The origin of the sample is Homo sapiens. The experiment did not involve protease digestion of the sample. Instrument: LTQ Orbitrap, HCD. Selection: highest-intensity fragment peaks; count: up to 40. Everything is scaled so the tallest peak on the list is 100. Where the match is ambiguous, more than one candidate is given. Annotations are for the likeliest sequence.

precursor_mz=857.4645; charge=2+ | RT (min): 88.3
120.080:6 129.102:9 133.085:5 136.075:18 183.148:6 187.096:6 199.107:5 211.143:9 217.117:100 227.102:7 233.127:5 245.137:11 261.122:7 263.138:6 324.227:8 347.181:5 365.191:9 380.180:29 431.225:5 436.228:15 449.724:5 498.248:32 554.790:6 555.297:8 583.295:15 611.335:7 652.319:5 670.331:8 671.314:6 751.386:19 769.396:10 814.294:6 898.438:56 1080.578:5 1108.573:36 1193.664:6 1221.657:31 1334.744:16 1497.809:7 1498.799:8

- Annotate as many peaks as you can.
  120.080 is imm(F); 136.075 is imm(Y); 183.148 is int. PL-CO; 199.107 is y(2)-H2O; 211.143 is int. PL; 217.117 is y(2); 227.102 is int. EP; 233.127 is int. YP-CO; 261.122 is int. YP; 324.227 is int. PLL; 347.181 is b(3)-H2O; 365.191 is b(3); 380.180 is y(3); 436.228 is b(4); 449.724 is b(8)++; 498.248 is b(9)++; 554.790 is b(10)++; 555.297 is b(10)++ isotope; 583.295 is b(5); 611.335 is b(11)++; 652.319 is b(6)-H2O; 670.331 is b(6); 751.386 is b(7)-H2O; 769.396 is b(7); 898.438 is b(8); 1080.578 is a(10); 1108.573 is b(10); 1193.664 is a(11); 1221.657 is b(11); 1334.744 is b(12); 1497.809 is b(13)

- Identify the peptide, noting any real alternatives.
  NLHAFSVEPLLIYPT
Confidence: 99%